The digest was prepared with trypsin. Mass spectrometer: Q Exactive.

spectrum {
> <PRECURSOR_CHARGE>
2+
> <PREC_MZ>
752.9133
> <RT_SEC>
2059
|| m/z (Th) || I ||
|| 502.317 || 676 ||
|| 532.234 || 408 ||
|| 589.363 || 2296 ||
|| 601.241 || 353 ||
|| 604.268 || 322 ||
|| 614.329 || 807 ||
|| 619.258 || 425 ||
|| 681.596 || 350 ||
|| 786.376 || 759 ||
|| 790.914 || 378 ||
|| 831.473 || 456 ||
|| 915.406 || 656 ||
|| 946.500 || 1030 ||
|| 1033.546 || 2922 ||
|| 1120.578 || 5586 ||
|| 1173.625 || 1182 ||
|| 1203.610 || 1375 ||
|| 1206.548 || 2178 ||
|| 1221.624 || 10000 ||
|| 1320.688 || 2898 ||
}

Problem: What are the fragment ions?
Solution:
y4	502.317
y5	589.363
y7	831.473
y8	946.500
y9	1033.546
y10	1120.578
y11-H2O	1203.610
y11	1221.624
y12	1320.688

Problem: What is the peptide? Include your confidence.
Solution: ALVTSSDEISLEKL (0.99)

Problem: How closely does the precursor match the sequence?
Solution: Calc. m/z 752.9089, error +5.9 ppm.

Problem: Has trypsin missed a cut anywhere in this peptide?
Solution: missed=1; after K13.

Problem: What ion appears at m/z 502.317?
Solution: Assignment for m/z 502.317: y4, i.e. the last 4 residues (LEKL), charge 1+.

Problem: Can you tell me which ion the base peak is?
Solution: m/z: 1221.624 | Ion: y11 | Description: the last 11 residues (TSSDEISLEKL), charge 1+